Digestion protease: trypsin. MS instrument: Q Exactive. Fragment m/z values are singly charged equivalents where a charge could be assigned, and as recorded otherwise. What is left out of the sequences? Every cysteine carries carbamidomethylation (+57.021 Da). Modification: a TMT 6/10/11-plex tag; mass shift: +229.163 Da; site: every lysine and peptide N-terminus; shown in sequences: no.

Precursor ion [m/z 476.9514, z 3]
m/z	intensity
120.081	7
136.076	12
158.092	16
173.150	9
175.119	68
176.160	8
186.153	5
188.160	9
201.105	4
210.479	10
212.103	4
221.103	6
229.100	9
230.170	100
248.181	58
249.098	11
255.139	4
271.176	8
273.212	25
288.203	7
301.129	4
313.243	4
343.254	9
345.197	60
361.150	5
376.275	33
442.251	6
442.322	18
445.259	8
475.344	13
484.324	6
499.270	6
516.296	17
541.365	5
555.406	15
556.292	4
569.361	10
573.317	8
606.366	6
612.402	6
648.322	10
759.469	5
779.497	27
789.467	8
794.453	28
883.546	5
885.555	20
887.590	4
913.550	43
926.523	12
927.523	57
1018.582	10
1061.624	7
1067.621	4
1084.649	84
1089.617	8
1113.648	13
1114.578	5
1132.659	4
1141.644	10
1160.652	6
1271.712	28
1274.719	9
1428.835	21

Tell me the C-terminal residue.
R, that is, arginine.

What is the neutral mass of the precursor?
The value is 1427.832 Da, the product of (m/z − 1.00728) and 3.

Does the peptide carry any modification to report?
None to report.

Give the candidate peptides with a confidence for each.
DPNKPMIR, 0.99

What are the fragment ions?
158.09  y1-NH3
175.12  y1
230.17  tag ion
271.18  y2-NH3
288.20  y2
345.20  b1
442.25  b2
499.27  y4-NH3
516.30  y4
556.29  b3
569.36  int PNK
885.56  a4
913.55  b4
1067.62  y7-NH3
1084.65  y7
1113.65  a6
1141.64  b6
1428.84  precursor

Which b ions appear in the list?
b1, b2, b3, b4 and b6.

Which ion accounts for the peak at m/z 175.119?
The ion at m/z 175.119 is y1, corresponding to the last residue (R), charge 1+.

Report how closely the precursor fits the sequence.
The mass error is -0.1 ppm, as the calculated m/z is 476.9514.